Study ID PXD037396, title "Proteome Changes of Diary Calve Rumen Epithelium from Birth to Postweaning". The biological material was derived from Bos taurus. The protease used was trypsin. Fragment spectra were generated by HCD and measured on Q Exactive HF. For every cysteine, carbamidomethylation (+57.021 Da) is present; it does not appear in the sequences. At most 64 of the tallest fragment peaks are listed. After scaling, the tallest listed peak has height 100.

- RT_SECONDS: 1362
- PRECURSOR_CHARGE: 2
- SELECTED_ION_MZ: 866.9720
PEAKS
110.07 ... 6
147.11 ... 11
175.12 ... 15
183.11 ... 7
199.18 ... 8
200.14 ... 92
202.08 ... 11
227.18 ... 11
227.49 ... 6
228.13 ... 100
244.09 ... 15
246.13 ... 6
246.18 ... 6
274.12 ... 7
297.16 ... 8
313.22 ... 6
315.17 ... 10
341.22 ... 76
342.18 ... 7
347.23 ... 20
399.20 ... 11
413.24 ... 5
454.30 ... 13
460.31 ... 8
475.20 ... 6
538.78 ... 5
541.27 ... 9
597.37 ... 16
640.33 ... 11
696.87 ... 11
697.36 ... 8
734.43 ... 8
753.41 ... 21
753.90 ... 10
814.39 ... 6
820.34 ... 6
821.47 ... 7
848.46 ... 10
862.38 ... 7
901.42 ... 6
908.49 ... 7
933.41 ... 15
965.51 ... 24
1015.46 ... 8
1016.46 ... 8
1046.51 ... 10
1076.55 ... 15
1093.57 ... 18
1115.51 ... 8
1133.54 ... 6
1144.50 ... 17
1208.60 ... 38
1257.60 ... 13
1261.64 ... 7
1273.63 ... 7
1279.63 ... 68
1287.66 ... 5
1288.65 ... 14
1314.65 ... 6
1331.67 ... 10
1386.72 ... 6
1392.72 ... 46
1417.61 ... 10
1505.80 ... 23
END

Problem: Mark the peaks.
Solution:
147.11: y(1) +K
246.18: y(2) +V
347.23: y(3) +T
460.31: y(4) +I
597.37: y(5) +H
734.43: y(6) +H
821.47: y(7) +S
908.49: y(8) +S
965.51: y(9) +G
1093.57: y(10) +Q
1208.60: y(11) +D
1279.63: y(12) +A
640.33: y(12) 2+
1392.72: y(13) +L
696.87: y(13) 2+
1505.80: y(14) +L
753.41: y(14) 2+
228.13: b(2) +NI
341.22: b(3) +L
454.30: b(4) +L
1273.63: b(12)
1386.72: b(13) +I
1076.55: y(10)-NH3
538.78: y(10)-NH3 2+
1261.64: y(12)-H2O
200.14: a(2)
313.22: a(3)
199.18: internal-IL-CO
227.18: internal-IL
244.09: internal-DQ
413.24: internal-LLAD
110.07: imm H

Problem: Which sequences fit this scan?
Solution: NILLADQGSSHHITVK
Probability: 99%
Further peaks fit a co-eluting peptide: NSLCIENSCIAAHDK, 2+, precursor 866.39. Ions: b(2) 202.08, b(3) 315.17, y(3) 399.20, b(4) 475.20, y(5) 541.27, y(7) 814.39, y(8) 901.42, y(9) 1015.46, y(10) 1144.50, y(11) 1257.60, y(12) 1417.61